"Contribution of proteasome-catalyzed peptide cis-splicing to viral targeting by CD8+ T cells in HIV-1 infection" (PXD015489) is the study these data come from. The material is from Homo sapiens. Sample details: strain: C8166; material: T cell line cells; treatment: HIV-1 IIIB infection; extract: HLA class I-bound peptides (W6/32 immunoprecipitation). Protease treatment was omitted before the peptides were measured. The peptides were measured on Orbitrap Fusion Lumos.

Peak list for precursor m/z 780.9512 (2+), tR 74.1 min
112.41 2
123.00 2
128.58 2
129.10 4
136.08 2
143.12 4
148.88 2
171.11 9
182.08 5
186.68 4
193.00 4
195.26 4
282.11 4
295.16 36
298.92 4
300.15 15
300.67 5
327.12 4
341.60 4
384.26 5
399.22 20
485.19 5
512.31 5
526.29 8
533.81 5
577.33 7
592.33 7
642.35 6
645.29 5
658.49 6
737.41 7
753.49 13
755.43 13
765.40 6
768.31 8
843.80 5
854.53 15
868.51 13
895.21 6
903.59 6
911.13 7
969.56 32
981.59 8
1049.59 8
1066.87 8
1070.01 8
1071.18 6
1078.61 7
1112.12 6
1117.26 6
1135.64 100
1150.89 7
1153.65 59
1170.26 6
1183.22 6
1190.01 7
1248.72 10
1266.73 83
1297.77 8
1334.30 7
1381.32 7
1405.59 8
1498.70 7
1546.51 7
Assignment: VAEVIKLTDPSLLY
Certainty: 99%
Close rivals: nothing close
Mods: none | Monoisotopic mass: 1559.8811 Da | Precursor error: +4.3 ppm | Share of listed intensity explained: 62% | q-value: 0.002 | Protein: Exocyst complex component 3 (EXOC3, O60645) | Protein positions: 662-675 | Protein's organism: Homo sapiens | Neutral mass: 1559.888 Da
What each peak is:
mz,ion
182.08,y1
295.16,y2
592.33,y5
1049.59,y9
171.11,b2
300.15,b3
399.22,b4
512.31,b5
753.49,b7
854.53,b8
969.56,b9
533.81,b10^2
1153.65,b11
577.33,b11^2
1266.73,b12
1135.64,b11-H2O
1248.72,b12-H2O
143.12,a2
136.08,imm(Y)